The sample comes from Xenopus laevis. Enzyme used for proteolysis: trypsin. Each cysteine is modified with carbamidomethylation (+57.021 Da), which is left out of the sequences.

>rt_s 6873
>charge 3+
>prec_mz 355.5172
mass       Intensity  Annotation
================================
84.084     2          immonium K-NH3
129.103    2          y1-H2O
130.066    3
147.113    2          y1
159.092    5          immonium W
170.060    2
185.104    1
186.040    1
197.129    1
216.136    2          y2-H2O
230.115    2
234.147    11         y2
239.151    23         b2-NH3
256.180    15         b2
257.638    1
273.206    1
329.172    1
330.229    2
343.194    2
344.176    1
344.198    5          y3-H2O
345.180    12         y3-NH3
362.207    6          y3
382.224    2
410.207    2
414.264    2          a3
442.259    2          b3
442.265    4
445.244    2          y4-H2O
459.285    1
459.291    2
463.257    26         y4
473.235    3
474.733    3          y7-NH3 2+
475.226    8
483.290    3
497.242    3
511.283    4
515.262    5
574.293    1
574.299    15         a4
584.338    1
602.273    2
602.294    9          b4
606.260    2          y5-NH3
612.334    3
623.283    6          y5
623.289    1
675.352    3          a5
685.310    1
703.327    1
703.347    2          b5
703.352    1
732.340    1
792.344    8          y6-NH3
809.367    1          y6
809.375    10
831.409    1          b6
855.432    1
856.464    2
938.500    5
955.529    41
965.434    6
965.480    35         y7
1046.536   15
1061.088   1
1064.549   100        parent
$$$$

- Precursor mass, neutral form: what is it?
  Evaluating 3 × (m/z − 1.00728) gives 1063.530 Da.

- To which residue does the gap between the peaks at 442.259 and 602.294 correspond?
  Subtraction gives 160.035, which matches the residue mass of cysteine (C) with carbamidomethylation (160.031).

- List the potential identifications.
  VRWCTQSK
Confidence: confident, 99%
Alternatives: none

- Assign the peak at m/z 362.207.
  Peak at m/z 362.207, assigned y3: the last 3 residues (QSK), charge 1+.